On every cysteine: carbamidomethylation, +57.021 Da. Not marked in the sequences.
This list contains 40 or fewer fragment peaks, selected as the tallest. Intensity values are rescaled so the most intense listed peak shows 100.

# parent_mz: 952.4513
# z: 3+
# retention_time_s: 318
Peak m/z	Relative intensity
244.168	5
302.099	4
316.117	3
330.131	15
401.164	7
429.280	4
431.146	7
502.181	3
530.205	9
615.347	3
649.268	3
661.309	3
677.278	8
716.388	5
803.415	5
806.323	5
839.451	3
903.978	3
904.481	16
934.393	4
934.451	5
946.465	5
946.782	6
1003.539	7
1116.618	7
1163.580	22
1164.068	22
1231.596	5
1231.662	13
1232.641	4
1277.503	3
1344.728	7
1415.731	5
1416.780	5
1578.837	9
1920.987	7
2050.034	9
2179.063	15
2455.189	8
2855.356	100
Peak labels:
244.168,y2
429.280,y4
615.347,y6
716.388,y7
803.415,y8
904.481,y9
1003.539,y10
1116.618,y11
1231.662,y12
1344.728,y13
1578.837,y15
839.451,y16^2
903.978,y17^2
1920.987,y18
2050.034,y19
2179.063,y20
1163.580,y21^2
2455.189,y22
330.131,b3
401.164,b4
530.205,b5
677.278,b6
806.323,b7
1277.503,b11
946.465,precursor-H2O^3
946.782,precursor-NH3^3
2855.356,precursor
302.099,int DDA
Best candidate: VDDAEFEENEVYAIDIVTSTGEGKPK
How sure: firm
Modified residues: none
Molecular formula: C124H191N29O48
Matched intensity: 82%
Bonds covered: 19 of 25
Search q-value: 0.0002
Precursor neutral mass: 2854.332 Da
Stretches of unproven order: V1-D3, Y12-A13, G21-E22, G23-K24, P25-K26

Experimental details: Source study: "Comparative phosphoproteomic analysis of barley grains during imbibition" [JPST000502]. Recorded for this sample: organism: Hordeum vulgare; strain: Golden Promise; material: embryo; extract: phosphopeptide enrichment (HAMMOC, titania). Protein digestion was performed with trypsin. The instrument was TripleTOF 5600.